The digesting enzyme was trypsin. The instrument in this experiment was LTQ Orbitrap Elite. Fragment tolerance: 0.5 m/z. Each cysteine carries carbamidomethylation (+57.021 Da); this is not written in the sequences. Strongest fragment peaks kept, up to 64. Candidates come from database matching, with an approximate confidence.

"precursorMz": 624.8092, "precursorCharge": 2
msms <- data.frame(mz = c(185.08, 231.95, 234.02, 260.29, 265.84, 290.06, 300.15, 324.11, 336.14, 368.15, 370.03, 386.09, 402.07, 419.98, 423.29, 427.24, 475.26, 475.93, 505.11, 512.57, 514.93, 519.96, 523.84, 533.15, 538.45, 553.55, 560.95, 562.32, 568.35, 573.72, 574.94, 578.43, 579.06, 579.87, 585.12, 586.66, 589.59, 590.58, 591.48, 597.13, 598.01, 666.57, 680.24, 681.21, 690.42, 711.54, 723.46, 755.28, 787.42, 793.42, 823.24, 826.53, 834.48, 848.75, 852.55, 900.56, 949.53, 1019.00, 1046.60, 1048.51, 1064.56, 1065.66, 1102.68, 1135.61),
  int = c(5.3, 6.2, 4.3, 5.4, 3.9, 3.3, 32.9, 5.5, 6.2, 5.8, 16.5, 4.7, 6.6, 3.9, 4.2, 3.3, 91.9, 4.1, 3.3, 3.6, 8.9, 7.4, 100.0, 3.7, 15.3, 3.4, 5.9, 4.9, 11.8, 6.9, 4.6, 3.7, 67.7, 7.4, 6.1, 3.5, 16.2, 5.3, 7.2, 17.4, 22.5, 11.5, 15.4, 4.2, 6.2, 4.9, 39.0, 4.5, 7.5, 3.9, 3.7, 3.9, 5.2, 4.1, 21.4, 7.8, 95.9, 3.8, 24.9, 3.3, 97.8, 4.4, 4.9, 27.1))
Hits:
* IAS[+27.9949]PEGQDYLK	0.90
Elemental formula: C55H85N13O20 | Explained intensity: 64% | Bond coverage: 10 of 10 | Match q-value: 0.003 | Observed mass: 1247.604 Da | Order not fixed by the main ion series: none
Peak identities:
185.08,b2
260.29,y2
300.15,b3
423.29,y3
475.26,y8++
523.84,y9-H2O++
538.45,y4
568.35,y10++
666.57,y5
711.54,b7
723.46,y6
826.53,b8
834.48,y7-H2O
852.55,y7
949.53,y8
1046.60,y9-H2O
1064.56,y9
1065.66,y9 13C
1102.68,b10
1135.61,y10